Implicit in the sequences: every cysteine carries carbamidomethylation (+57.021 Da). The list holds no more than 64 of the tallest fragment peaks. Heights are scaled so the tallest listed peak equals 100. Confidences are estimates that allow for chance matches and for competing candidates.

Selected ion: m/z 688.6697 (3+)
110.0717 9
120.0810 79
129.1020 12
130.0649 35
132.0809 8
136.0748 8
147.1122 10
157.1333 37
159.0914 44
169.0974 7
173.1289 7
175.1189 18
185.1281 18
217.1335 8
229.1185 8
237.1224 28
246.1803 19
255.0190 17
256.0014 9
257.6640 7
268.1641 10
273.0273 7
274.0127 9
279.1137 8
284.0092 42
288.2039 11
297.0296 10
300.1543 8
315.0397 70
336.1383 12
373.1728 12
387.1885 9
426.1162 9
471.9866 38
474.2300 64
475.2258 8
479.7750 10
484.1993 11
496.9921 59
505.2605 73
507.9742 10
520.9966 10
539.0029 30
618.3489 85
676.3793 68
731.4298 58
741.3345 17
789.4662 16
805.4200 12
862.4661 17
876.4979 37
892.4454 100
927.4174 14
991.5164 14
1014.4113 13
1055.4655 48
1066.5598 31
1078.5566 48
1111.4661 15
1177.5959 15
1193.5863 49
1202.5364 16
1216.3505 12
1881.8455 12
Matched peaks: 147.1122 = y1; 246.1803 = y2; 505.2605 = y5; 618.3489 = y6; 731.4298 = y7; 862.4661 = y8; 1066.5598 = y10; 741.3345 = b7; 927.4174 = b8; 1055.4655 = b10; 1202.5364 = b11; 129.1020 = y1-H2O; 991.5164 = y9-H2O; 336.1383 = GFM internal; 373.1728 = IGSD internal; 110.0717 = imm H; 120.0810 = imm F; 159.0914 = imm W
Sequences that fit: {"AFSHPSNWAGFMLIGSDVK": "99%"}
Molecular formula: C95H138N24O26S | Monoisotopic mass: 2062.9935 Da | Error: -3.0 ppm | Explained intensity: 35% | Protein match: Tetratricopeptide repeat protein 28 (TTC28, Q96AY4) | Residues: 1698-1716 | Organism: Homo sapiens

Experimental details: The sample was obtained from Homo sapiens. Digestion protease: trypsin. Fragmentation: HCD.